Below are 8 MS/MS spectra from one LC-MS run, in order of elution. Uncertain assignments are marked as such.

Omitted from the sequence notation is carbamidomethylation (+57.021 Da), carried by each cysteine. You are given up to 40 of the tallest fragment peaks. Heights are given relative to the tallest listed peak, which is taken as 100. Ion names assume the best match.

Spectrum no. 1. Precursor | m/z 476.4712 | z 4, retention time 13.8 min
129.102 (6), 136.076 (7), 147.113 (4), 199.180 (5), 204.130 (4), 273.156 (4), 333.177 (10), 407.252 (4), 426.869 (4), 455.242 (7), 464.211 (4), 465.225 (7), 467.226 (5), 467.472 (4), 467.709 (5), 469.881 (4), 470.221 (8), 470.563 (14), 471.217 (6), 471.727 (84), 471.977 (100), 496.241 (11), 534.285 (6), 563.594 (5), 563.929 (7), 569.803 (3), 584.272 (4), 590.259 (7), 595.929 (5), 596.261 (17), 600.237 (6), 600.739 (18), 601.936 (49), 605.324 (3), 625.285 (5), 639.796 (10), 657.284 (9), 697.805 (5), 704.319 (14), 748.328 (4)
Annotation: [(147.113, "y1"), (333.177, "y3"), (496.241, "y4"), (625.285, "y5"), (563.594, "y14^3+"), (601.936, "y15^3+"), (639.796, "b11^2+"), (426.869, "b11^3+"), (704.319, "b12^2+"), (469.881, "b12^3+"), (129.102, "y1-18"), (136.076, "imm Y"), (563.929, "y14^3+ isotope")]
Interpretation: VDSGHKPHEYQEYGEK (prob. 90%)

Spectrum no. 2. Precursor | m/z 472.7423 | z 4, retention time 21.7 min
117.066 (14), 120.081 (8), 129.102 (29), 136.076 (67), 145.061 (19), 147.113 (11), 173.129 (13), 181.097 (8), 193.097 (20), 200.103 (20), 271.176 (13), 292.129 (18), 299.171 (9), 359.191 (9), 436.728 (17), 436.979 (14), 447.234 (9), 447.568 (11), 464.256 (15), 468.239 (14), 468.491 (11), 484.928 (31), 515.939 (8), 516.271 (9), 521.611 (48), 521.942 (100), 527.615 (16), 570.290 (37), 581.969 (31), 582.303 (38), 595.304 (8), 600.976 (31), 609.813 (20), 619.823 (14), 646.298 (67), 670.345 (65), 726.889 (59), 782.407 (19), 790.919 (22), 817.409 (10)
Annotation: [(147.113, "y1"), (570.290, "y9^2+"), (619.823, "y10^2+"), (670.345, "y11^2+"), (447.234, "y11^3+"), (726.889, "y12^2+"), (484.928, "y12^3+"), (790.919, "y13^2+"), (527.615, "y13^3+"), (581.969, "y14^3+"), (436.728, "y14^4+"), (600.976, "y15^3+"), (145.061, "b2"), (129.102, "y1-18"), (782.407, "y13-17^2+"), (117.066, "a2"), (468.239, "p-18^4+"), (468.491, "p-17^4+"), (292.129, "internal YQ"), (120.081, "imm F"), (136.076, "imm Y"), (436.979, "y14^4+ isotope"), (447.568, "y11^3+ isotope"), (582.303, "y14^3+ isotope")]
Interpretation: SGYQLTVHQRFHTGEK (prob. 99%)

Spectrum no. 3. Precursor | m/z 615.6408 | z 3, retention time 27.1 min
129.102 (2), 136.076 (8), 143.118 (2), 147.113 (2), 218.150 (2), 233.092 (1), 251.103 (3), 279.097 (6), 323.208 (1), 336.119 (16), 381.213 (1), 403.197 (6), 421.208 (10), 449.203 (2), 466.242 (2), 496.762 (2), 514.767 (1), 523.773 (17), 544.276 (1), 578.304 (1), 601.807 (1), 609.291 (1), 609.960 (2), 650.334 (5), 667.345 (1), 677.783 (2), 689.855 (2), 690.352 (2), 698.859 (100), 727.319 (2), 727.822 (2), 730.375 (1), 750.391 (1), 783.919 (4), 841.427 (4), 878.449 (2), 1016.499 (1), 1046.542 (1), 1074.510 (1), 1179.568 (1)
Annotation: [(147.113, "y1"), (218.150, "y2"), (381.213, "y3"), (544.276, "y4"), (730.375, "y6"), (1074.510, "y9"), (601.807, "y10^2+"), (650.334, "y11^2+"), (698.859, "y12^2+"), (783.919, "y14^2+"), (841.427, "y15^2+"), (279.097, "b2"), (336.119, "b3"), (449.203, "b4"), (129.102, "y1-18"), (689.855, "y12-18^2+"), (690.352, "y12-17^2+"), (251.103, "a2"), (421.208, "a4"), (609.960, "p-17^3+"), (323.208, "internal PPK"), (667.345, "internal PPKTQD"), (136.076, "imm Y")]
Interpretation: YDGIPPKTQDSVYYAK (prob. 99%)

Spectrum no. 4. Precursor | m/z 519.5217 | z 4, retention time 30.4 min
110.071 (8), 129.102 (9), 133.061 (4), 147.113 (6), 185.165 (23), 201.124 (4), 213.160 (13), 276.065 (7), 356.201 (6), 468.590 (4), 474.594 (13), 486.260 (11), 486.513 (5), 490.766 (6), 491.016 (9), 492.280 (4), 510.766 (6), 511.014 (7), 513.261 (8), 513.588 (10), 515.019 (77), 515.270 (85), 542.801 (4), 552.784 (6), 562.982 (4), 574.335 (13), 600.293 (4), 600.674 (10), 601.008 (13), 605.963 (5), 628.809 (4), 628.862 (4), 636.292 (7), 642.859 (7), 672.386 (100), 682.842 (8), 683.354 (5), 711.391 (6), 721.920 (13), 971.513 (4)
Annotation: [(147.113, "y1"), (574.335, "y4"), (711.391, "y5"), (356.201, "y5^2+"), (971.513, "y7"), (486.260, "y7^2+"), (542.801, "y8^2+"), (642.859, "y10^2+"), (474.594, "y11^3+"), (562.982, "y13^3+"), (600.674, "y14^3+"), (490.766, "y15^4+"), (276.065, "b2"), (552.784, "b9^2+"), (682.842, "b11^2+"), (605.963, "b14^3+"), (129.102, "y1-18"), (636.292, "b5-18"), (515.019, "p-18^4+"), (515.270, "p-17^4+"), (185.165, "internal VL-28"), (201.124, "internal TV"), (213.160, "internal VL"), (110.071, "imm H"), (491.016, "y15^4+ isotope"), (601.008, "y14^3+ isotope")]
Interpretation: DCLKHHTVLPYHWQIK (prob. 99%)

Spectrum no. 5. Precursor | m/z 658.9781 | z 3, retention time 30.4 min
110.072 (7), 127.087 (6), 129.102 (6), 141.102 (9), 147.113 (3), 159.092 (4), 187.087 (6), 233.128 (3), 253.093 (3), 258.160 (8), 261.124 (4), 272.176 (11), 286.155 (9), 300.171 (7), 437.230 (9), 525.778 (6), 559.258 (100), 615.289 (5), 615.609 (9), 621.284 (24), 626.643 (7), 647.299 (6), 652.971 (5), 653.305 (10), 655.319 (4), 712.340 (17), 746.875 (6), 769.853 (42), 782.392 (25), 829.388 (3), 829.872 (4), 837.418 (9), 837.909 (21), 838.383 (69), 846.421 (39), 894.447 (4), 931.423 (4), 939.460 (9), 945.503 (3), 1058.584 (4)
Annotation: [(894.447, "y7"), (525.778, "y8^2+"), (655.319, "y11^2+"), (712.340, "y12^2+"), (769.853, "y13^2+"), (838.383, "y14^2+"), (559.258, "y14^3+"), (931.423, "y15^2+"), (621.284, "y15^3+"), (300.171, "b2"), (437.230, "b3"), (829.872, "y14-17^2+"), (272.176, "a2"), (652.971, "p-18^3+"), (653.305, "p-17^3+"), (110.072, "imm H"), (159.092, "imm W")]
Interpretation: LWHDNSGDRPSWYVSR (prob. 90%)

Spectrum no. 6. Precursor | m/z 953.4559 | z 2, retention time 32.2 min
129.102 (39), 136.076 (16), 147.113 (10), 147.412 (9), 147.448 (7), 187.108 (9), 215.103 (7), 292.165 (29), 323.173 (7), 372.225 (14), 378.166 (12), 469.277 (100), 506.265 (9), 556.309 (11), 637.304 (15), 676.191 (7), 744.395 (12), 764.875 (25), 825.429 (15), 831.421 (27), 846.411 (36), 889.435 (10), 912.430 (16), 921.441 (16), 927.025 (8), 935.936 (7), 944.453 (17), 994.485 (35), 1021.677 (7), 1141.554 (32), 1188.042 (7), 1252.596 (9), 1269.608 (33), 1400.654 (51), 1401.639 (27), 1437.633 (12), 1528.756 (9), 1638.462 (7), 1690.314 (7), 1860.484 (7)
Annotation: [(147.113, "y1"), (372.225, "y3"), (469.277, "y4"), (556.309, "y5"), (744.395, "y7"), (831.421, "y8"), (994.485, "y9"), (1141.554, "y10"), (1269.608, "y11"), (1400.654, "y12"), (1528.756, "y13"), (764.875, "y13^2+"), (846.411, "y14^2+"), (215.103, "b2"), (378.166, "b3"), (506.265, "b4"), (637.304, "b5"), (912.430, "b7"), (1437.633, "b12"), (129.102, "y1-18"), (1252.596, "y11-17"), (187.108, "a2"), (944.453, "p-18^2+"), (292.165, "internal YK"), (323.173, "internal PPQ"), (136.076, "imm Y")]
Interpretation: DVYKMQFYSSTSPPQK (prob. 99%)

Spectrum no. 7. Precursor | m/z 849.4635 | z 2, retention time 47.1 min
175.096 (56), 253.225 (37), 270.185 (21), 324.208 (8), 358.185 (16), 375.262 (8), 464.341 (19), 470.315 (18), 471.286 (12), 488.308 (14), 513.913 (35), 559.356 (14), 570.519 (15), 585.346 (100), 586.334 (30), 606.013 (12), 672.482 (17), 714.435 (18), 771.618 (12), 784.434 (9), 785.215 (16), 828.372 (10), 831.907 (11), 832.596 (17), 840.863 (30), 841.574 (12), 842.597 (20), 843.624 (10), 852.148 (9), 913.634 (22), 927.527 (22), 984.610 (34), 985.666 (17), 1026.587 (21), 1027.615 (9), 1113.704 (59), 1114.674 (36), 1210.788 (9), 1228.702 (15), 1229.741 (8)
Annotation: [(324.208, "b3-17")]
Interpretation: LRAEDEAAAVLALAER (prob. 60%) or anything else (prob. 40%)

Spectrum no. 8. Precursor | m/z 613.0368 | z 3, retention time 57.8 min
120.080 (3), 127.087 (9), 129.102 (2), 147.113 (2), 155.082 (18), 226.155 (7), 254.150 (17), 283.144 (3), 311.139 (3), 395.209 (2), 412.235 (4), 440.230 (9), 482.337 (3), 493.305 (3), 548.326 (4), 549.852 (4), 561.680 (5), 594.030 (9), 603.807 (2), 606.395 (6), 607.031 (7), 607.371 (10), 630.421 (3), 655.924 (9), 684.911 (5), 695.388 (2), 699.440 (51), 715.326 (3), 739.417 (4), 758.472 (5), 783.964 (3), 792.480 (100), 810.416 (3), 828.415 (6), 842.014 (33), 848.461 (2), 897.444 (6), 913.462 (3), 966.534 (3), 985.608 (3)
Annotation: [(147.113, "y1"), (630.421, "y5"), (758.472, "y6"), (985.608, "y8"), (493.305, "y8^2+"), (549.852, "y9^2+"), (606.395, "y10^2+"), (655.924, "y11^2+"), (699.440, "y12^2+"), (792.480, "y13^2+"), (842.014, "y14^2+"), (561.680, "y14^3+"), (594.030, "y15^3+"), (155.082, "b2"), (254.150, "b3"), (440.230, "b4"), (739.417, "b7"), (966.534, "b9"), (129.102, "y1-18"), (783.964, "y13-17^2+"), (127.087, "a2"), (226.155, "a3"), (412.235, "a4"), (607.031, "p-18^3+")]
Interpretation: GPVWSVLLNIQEIKLK (prob. 99%)

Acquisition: Sample details: run type: standard. The peptide ions were fragmented by HCD. No biological sample was used; the peptides were synthesised.